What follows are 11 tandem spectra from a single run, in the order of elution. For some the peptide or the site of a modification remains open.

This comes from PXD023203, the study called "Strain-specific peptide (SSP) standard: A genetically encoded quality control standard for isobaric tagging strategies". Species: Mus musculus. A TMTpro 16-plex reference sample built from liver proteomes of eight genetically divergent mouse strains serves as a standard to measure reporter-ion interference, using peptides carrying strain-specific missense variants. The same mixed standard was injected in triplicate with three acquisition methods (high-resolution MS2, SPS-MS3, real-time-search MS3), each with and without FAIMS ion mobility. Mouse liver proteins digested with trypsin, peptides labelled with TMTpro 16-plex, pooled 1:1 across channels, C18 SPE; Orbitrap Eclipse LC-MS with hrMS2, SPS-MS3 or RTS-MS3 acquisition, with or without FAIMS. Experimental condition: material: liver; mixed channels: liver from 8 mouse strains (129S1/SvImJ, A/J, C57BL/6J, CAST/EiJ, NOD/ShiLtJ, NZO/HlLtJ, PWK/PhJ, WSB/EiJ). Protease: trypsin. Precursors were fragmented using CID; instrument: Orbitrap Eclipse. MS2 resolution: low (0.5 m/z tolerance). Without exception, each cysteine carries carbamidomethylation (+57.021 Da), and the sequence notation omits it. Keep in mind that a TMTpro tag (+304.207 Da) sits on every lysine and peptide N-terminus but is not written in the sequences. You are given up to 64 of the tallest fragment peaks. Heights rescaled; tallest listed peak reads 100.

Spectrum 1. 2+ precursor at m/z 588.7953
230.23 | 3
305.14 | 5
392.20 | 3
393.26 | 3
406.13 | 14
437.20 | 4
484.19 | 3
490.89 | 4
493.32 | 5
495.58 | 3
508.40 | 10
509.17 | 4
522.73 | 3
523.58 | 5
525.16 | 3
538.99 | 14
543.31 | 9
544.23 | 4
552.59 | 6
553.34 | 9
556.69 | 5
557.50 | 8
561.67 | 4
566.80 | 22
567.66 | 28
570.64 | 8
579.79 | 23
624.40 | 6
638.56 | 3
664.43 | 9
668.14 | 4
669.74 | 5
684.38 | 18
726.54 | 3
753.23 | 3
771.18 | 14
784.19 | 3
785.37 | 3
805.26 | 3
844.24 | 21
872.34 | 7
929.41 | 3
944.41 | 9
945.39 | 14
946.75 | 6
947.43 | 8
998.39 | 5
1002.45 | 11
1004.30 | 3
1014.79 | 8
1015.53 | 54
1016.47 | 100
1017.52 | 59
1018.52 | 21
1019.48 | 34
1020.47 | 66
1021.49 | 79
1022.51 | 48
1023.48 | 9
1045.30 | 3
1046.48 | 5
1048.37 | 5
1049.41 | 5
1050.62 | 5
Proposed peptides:
* TFMCTGR, 85%
Mods: only the fixed ones | Molecular formula: C43[13C]7H82N12[15N]2O14S2 | Mass error: +0.7 ppm | Explained intensity: 16% | Backbone bonds with an ion: 6 of 6 | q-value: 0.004 | Taxon: Mus musculus | Measured neutral mass: 1175.576 Da | Order not fixed by the main ion series: none
Marked peaks:
579.79	precursor-H2O++
844.24	b(4)
684.38	b(3)
771.18	y(6)
945.39	b(5)
406.13	b(1)
1002.45	b(6)
553.34	b(2)
493.32	y(4)
525.16	a(2)
753.23	y(6)-H2O

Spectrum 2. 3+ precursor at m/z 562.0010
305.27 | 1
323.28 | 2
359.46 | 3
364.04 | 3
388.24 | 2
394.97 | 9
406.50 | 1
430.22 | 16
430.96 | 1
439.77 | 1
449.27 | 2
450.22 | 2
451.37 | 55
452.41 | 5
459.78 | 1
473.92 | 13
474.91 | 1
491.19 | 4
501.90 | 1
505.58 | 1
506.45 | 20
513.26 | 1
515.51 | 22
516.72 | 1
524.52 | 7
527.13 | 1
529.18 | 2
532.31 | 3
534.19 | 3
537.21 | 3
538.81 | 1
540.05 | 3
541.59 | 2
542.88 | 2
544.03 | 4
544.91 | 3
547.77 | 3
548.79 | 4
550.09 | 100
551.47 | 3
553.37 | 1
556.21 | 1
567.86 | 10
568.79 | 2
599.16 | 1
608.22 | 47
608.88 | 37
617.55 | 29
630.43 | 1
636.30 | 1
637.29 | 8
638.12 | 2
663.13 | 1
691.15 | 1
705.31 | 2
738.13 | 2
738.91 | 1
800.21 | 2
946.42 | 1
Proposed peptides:
* QAAAAAASTSVK, 75%
Measured neutral mass: 1682.981 Da
Marked peaks:
550.09	y(2)
451.37	y(1)
608.22	b(11)-H2O++
617.55	b(11)++ or y(11)-H2O++
515.51	b(9)-H2O++
430.22	b(7)++
473.92	b(8)++
567.86	b(10)++
394.97	b(6)++
637.29	y(3)
452.41	y(1) M+1
532.31	y(2)-H2O
638.12	y(3) M+1

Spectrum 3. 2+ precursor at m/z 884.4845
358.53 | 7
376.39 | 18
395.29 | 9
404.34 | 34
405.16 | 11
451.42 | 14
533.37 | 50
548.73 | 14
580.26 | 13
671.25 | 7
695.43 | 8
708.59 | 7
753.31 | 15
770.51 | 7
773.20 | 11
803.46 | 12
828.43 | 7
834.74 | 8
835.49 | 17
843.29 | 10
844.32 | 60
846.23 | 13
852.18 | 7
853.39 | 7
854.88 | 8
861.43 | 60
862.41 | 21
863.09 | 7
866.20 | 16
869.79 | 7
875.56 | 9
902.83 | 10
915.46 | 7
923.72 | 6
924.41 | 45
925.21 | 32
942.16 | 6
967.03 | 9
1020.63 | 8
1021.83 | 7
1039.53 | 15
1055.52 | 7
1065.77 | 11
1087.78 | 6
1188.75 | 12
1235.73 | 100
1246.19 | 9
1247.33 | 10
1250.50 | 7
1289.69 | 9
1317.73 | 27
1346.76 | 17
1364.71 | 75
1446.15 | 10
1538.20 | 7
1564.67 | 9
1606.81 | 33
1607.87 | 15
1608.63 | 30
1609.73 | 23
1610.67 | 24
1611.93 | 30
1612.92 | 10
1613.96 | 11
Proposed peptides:
* VEPVDAS[Formyl]GTEK, 70%
* VEPVDASGT[Formyl]EK, 20%
Taxon: Mus musculus | Measured neutral mass: 1766.954 Da
Marked peaks, assuming the first:
1235.73	y(9)
1364.71	y(10)
844.32	b(5)
533.37	b(2)
924.41	y(6)
404.34	b(1)
925.21	y(6) M+1
1317.73	b(10)
376.39	a(1)
1346.76	y(10)-H2O
835.49	y(5)-H2O
1039.53	y(7)
451.42	y(1)
580.26	y(2)
1188.75	b(9)
405.16	b(1) M+1
875.56	precursor-H2O++
1289.69	a(10)
853.39	y(5)
915.46	b(6)
1087.78	b(8)

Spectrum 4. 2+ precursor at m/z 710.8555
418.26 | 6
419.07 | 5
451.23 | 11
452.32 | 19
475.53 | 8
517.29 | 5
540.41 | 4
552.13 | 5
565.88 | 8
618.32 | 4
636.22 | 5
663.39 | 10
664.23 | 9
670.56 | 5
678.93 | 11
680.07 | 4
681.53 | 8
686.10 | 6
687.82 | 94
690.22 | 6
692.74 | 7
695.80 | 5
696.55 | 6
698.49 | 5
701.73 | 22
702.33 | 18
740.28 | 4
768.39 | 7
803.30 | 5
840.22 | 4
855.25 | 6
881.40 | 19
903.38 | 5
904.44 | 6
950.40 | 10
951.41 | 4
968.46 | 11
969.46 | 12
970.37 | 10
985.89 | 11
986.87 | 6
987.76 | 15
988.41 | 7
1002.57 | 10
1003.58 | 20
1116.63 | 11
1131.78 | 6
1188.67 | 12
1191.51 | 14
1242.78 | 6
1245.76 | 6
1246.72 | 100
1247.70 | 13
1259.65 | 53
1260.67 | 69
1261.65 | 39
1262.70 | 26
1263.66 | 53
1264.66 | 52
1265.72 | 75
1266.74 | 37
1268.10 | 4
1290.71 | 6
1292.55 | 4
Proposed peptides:
* FNS[Formyl]SISYDR, 90%
Mods: formylation on S3 | Molecular formula: C56[13C]7H94N14[15N]2O21 | Mass error: +0.7 ppm | Explained intensity: 23% | Backbone bonds with an ion: 7 of 8 | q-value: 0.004 | Taxon: Mus musculus | Measured neutral mass: 1419.696 Da | Order not fixed by the main ion series: N2-S3
Marked peaks:
1246.72	b(8)
701.73	precursor-H2O++
452.32	b(1)
881.40	b(5)
1247.70	b(8) M+1
969.46	y(8)
968.46	b(6)
663.39	b(3)-H2O
950.40	b(6)-H2O
681.53	b(3)
768.39	b(4)
1131.78	b(7)
540.41	y(4)
740.28	y(6)

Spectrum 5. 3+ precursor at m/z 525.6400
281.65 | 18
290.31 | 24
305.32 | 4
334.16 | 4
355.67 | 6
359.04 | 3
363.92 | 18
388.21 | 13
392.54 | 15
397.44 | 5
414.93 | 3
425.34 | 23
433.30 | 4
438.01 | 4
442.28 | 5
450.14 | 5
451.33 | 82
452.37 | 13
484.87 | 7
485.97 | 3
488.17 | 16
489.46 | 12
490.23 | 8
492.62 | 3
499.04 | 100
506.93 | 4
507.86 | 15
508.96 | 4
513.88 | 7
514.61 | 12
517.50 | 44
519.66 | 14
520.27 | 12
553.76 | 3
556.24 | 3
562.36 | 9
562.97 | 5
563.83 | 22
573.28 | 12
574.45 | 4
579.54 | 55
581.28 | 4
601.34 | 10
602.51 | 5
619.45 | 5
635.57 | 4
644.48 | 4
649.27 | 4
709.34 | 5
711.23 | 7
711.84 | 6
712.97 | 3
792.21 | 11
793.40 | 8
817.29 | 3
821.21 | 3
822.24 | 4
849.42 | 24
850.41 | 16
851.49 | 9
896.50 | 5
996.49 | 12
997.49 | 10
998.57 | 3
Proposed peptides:
* LASSEGFQK, 80%
Measured neutral mass: 1573.898 Da
Marked peaks:
499.04	b(7)++
451.33	y(1)
579.54	y(8)++ or y(2)
290.31	y(2)++
849.42	b(6)
425.34	b(6)++
363.92	y(3)++
850.41	b(6) M+1
392.54	y(4)++
519.66	precursor-H2O+++
452.37	y(1) M+1
489.46	b(2)
996.49	b(7)
562.36	y(2)-NH3
562.97	b(8)++
433.30	y(1)-H2O

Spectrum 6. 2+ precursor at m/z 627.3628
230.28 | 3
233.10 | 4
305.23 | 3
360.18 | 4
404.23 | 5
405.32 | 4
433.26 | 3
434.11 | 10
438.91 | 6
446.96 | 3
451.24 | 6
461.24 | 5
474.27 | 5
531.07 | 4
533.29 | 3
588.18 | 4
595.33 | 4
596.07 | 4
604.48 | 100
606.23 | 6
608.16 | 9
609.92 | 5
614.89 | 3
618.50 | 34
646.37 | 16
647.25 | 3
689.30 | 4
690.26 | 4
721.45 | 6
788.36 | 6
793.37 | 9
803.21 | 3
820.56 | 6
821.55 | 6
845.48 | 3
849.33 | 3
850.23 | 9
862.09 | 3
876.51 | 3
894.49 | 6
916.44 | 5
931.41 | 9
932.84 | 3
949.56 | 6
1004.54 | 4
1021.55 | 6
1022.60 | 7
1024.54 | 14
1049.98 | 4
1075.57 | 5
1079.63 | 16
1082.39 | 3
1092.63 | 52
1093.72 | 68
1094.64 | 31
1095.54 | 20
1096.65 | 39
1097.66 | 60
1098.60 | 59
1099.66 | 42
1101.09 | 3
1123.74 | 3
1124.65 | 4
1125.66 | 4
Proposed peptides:
* T[Formyl]VIFTQGR, 40%
Measured neutral mass: 1252.711 Da
Marked peaks:
618.50	precursor-H2O++
1079.63	b(7)
646.37	b(3)
434.11	b(1)
793.37	b(4)
608.16	y(5)
1022.60	b(6)
820.56	y(7)
721.45	y(6)
894.49	b(5)
461.24	y(4)
1004.54	b(6)-H2O
360.18	y(3)
647.25	b(3) M+1
876.51	b(5)-H2O
533.29	b(2)

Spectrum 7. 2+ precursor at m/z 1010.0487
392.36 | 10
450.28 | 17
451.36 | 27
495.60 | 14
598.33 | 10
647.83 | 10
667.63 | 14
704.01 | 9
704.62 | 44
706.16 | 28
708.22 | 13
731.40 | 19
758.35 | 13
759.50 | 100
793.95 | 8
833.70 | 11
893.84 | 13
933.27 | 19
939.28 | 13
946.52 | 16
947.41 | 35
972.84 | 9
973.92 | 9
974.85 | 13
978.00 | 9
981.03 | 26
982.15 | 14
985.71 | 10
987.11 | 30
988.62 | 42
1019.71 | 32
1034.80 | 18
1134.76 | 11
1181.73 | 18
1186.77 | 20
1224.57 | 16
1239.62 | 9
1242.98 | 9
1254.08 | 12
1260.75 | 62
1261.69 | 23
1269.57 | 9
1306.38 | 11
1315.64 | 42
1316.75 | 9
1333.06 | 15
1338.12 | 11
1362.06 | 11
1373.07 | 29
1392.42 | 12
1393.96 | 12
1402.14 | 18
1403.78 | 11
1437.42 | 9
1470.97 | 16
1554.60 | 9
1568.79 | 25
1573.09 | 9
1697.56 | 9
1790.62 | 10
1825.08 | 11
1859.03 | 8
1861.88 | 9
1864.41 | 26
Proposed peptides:
* S[Formyl]EPIPESNEGPVK, 75%
Measured neutral mass: 2018.083 Da
Marked peaks:
759.50	b(4)
1260.75	y(9)
704.62	y(4)
1315.64	b(9)
947.41	y(6)
451.36	y(1)
1568.79	b(12)
1261.69	y(9) M+1
1186.77	b(8)
731.40	a(4)
1034.80	y(7)
1470.97	y(11)
833.70	y(5)
392.36	a(1)
985.71	b(6)
1316.75	b(9) M+1

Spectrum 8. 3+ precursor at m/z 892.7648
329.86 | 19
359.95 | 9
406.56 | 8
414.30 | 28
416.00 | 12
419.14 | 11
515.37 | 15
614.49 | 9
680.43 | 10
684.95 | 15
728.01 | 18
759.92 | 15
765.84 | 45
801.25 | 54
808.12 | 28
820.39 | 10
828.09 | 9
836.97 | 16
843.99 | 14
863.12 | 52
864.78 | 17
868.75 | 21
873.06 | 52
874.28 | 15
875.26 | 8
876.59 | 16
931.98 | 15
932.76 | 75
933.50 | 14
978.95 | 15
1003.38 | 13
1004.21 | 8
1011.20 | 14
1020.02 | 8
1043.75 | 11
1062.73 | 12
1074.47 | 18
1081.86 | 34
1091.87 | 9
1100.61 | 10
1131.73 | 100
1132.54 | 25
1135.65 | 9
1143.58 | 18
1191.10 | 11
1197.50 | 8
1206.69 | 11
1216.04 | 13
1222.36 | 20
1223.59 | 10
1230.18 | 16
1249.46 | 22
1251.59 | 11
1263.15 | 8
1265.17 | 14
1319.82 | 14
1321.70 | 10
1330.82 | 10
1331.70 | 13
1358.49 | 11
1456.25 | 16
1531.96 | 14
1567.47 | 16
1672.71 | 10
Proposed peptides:
* GPEESQPPQLYAAEDDETPAAR as its M+1 isotope, 90%
Mods: only the fixed ones | Molecular formula: C108[13C]7H176N28[15N]2O43 | Explained intensity: 35% | Backbone bonds with an ion: 7 of 21 | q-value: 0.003 | Taxon: Mus musculus | Measured neutral mass: 2675.273 Da (M+1 peak) | Order not fixed by the main ion series: G1-Q6, P7-Y11, E14-E17, P19-A20, A21-R22
Marked peaks:
1131.73	b(18)++
932.76	b(6)
801.25	b(12)++
765.84	b(11)++
414.30	y(4)
1074.47	y(10)
836.97	b(13)++
515.37	y(5)
1216.04	b(20)++
1003.38	y(9)
1206.69	b(20)-H2O++
1672.71	b(13)
828.09	b(13)-H2O++
1004.21	y(9) M+1

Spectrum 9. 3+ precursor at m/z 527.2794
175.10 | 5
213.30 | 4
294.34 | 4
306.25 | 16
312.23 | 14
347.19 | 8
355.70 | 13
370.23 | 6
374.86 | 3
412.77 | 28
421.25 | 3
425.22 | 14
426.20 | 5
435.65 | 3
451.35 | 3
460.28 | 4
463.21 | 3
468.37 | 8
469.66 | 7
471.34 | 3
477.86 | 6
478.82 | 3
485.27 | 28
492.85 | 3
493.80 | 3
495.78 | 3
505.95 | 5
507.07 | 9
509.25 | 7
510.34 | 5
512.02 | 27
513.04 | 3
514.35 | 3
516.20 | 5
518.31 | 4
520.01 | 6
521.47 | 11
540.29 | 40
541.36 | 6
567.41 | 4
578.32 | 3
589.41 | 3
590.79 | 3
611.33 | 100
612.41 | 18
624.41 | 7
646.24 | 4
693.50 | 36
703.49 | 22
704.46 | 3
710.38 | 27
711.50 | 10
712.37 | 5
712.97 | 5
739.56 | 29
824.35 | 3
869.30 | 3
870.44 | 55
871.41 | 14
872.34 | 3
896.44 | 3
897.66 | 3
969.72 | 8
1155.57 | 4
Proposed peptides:
* YVGS[Formyl]MVADIHR, 90%
Mods: formylation on S4 | Molecular formula: C63[13C]7H111N17[15N]2O20S | Mass error: +0.9 ppm | Explained intensity: 70% | Backbone bonds with an ion: 10 of 10 | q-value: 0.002 | Taxon: Mus musculus | Measured neutral mass: 1578.816 Da | Order not fixed by the main ion series: none
Marked peaks:
611.33	y(5)
870.44	b(5)
540.29	y(4)
739.56	b(4)
485.27	b(6)++
512.02	b(7)-H2O++
710.38	y(6)
703.49	b(10)++
612.41	y(5) M+1
306.25	y(5)++
425.22	y(3)
312.23	y(2)
871.41	b(5) M+1
355.70	y(6)++
711.50	y(6) M+1
507.07	y(9)++
969.72	b(6)
468.37	b(1)
624.41	b(3)
541.36	y(4) M+1
175.10	y(1)
426.20	y(3) M+1
567.41	b(2)
1155.57	b(8)
213.30	y(3)++
421.25	y(7)++
578.32	b(8)++

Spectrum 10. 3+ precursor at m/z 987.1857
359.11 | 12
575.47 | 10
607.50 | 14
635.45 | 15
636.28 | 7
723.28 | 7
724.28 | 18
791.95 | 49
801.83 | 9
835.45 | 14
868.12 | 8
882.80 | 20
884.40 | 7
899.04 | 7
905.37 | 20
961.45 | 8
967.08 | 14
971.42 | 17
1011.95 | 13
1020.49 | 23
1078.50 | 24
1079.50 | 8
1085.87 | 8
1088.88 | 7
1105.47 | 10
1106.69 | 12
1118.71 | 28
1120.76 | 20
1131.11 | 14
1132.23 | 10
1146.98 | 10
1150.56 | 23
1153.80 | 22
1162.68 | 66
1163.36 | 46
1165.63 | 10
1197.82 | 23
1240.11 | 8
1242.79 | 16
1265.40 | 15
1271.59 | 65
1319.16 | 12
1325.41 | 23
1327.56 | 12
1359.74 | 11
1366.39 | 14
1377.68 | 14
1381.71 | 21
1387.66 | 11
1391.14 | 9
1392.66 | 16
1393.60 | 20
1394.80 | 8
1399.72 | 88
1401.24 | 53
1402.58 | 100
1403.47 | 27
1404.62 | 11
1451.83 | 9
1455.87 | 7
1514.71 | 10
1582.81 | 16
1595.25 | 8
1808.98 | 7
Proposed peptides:
* LGCPGFTLPEHRPNPEEGGASK as its M+1 isotope, 99%
Mods: only the fixed ones | Molecular formula: C117[13C]14H206N32[15N]4O39S | Explained intensity: 35% | Backbone bonds with an ion: 12 of 21 | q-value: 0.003 | Taxon: Mus musculus | Measured neutral mass: 2958.535 Da (M+1 peak) | Order not fixed by the main ion series: P4-G5, P9-E10, H11-P13, P15-E17, G19-K22
Marked peaks:
1162.68	y(19)++
1271.59	y(21)++
791.95	y(12)++
1118.71	b(17)++
1078.50	y(8)
1150.56	b(8)
1153.80	y(19)-H2O++
905.37	y(14)++
724.28	y(17)+++
1582.81	y(12)
1242.79	y(20)++
635.45	b(3) or y(15)-H2O+++
835.45	b(12)++ or y(6)-NH3
1011.95	y(16)++
1146.98	b(18)++
961.45	y(15)++
1085.87	y(17)++
1079.50	y(8) M+1
1808.98	y(14)
884.40	b(13)++

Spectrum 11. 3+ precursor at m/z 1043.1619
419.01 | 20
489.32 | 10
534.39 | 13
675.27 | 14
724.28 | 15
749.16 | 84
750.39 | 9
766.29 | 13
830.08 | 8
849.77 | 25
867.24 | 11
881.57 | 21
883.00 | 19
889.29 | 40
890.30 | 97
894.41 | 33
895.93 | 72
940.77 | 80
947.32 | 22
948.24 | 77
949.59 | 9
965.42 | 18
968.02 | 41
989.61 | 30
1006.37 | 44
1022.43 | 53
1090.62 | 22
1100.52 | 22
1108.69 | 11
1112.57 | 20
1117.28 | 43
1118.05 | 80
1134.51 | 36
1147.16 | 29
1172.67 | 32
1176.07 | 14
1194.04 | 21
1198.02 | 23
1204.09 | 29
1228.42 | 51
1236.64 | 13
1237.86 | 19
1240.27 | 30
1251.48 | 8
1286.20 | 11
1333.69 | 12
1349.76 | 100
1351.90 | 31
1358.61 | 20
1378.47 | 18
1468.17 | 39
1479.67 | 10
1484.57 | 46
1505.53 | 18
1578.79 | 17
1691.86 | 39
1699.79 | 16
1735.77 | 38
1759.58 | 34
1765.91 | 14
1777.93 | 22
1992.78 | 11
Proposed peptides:
* ALYLEPSDGVSPTQETGEAQSQDDER as its M+1 isotope, 90%
Mods: only the fixed ones | Molecular formula: C124[13C]7H205N33[15N]2O53 | Explained intensity: 26% | Backbone bonds with an ion: 8 of 25 | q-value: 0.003 | Taxon: Mus musculus | Measured neutral mass: 3126.464 Da (M+1 peak) | Order not fixed by the main ion series: A1-L2, L4-E5, P6-V10, S11-T16, G17-E18, A19-Q20, S21-D23, D24-R26
Marked peaks:
1349.76	b(10)
749.16	y(6)
948.24	y(8)
1117.28	y(21)++
889.29	y(16)++
1134.51	y(10)
894.41	b(5)
419.01	y(3)
1237.86	y(23)++
675.27	b(10)++
1992.78	b(16)
489.32	b(2)